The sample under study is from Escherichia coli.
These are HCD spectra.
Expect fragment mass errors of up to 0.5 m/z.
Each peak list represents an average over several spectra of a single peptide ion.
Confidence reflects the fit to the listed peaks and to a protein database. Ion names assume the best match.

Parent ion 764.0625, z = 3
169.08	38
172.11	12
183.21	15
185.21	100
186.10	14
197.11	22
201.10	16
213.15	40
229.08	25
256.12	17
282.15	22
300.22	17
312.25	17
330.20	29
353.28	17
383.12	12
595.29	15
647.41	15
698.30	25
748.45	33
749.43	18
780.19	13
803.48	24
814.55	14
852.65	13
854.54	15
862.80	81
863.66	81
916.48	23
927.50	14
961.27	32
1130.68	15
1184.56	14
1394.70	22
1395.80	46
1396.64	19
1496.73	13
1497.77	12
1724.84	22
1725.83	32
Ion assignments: 185.21 = a2+ | 862.80 = y13++ | 213.15 = b2+ | 748.45 = y11++ | 698.30 = y10++ | 229.08 = y3++ | 282.15 = b3-H2O+ | 1394.70 = y10+ | 353.28 = b4-H2O+ | 300.22 = b3+ | 1184.56 = y8+ | 927.50 = y6+ | 780.19 = y5+
Ranked matches: {"VISAPVPMTPLQEFWHYFK": "confident, 99%"}
Backbone bonds with an ion: 9 of 18; Taxon: Escherichia coli